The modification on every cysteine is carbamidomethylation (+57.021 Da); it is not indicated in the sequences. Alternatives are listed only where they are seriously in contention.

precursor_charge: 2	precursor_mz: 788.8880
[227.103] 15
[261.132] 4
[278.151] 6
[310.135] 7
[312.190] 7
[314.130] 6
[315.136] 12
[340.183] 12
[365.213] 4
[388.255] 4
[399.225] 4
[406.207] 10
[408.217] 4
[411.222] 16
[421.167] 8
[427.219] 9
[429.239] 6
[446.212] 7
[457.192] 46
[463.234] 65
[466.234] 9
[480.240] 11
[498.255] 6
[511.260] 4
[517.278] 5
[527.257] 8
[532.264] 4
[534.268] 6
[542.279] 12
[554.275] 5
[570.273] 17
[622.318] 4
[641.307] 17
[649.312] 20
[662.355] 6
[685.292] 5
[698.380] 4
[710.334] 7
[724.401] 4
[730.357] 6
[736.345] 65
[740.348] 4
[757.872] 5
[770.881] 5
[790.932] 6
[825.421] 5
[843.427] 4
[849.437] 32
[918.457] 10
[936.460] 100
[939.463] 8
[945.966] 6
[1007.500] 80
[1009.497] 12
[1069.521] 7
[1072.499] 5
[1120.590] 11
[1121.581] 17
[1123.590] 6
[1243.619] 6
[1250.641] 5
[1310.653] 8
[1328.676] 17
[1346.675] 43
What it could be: {"(+42.01)-TSPEIASLSWGQMK": "99%"}
PTMs: acetylation on the N-terminus | Formula: C69H109N17O23S | Mass error: +0.7 ppm | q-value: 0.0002 | From protein: Mth938 domain-containing protein (AAMDC, Q9H7C9) | Position in protein: 2-15 | Taxon: Homo sapiens | Measured neutral mass: 1575.761 Da
Peak identities:
[227.103] 15 internal PE
[261.132] 4 y2-NH3
[278.151] 6 y2
[310.135] 7 b3-H2O
[312.190] 7 unknown
[314.130] 6 unknown
[315.136] 12 unknown
[340.183] 12 unknown
[365.213] 4 unknown
[388.255] 4 unknown
[399.225] 4 unknown
[406.207] 10 y3
[408.217] 4 unknown
[411.222] 16 internal PEIA
[421.167] 8 unknown
[427.219] 9 internal SPEI
[429.239] 6 unknown
[446.212] 7 y4-NH3
[457.192] 46 b4
[463.234] 65 y4
[466.234] 9 unknown
[480.240] 11 unknown
[498.255] 6 internal PEIAS
[511.260] 4 unknown
[517.278] 5 unknown
[527.257] 8 unknown
[532.264] 4 unknown
[534.268] 6 unknown
[542.279] 12 a5
[554.275] 5 unknown
[570.273] 17 b5
[622.318] 4 unknown
[641.307] 17 b6
[649.312] 20 y5
[662.355] 6 unknown
[685.292] 5 unknown
[698.380] 4 unknown
[710.334] 7 b7-H2O
[724.401] 4 unknown
[730.357] 6 unknown
[736.345] 65 y6
[740.348] 4 unknown
[757.872] 5 unknown
[770.881] 5 unknown
[790.932] 6 unknown
[825.421] 5 unknown
[843.427] 4 unknown
[849.437] 32 y7
[918.457] 10 y8-H2O
[936.460] 100 y8
[939.463] 8 unknown
[945.966] 6 unknown
[1007.500] 80 y9
[1009.497] 12 unknown
[1069.521] 7 unknown
[1072.499] 5 unknown
[1120.590] 11 y10
[1121.581] 17 unknown
[1123.590] 6 unknown
[1243.619] 6 unknown
[1250.641] 5 unknown
[1310.653] 8 unknown
[1328.676] 17 y12-H2O
[1346.675] 43 y12

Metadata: Material from Homo sapiens was analysed. The enzyme used for digestion was trypsin. Note that the instrument was timsTOF Pro. Where isotope peaks gave a fragment's charge, it was converted to its singly charged m/z.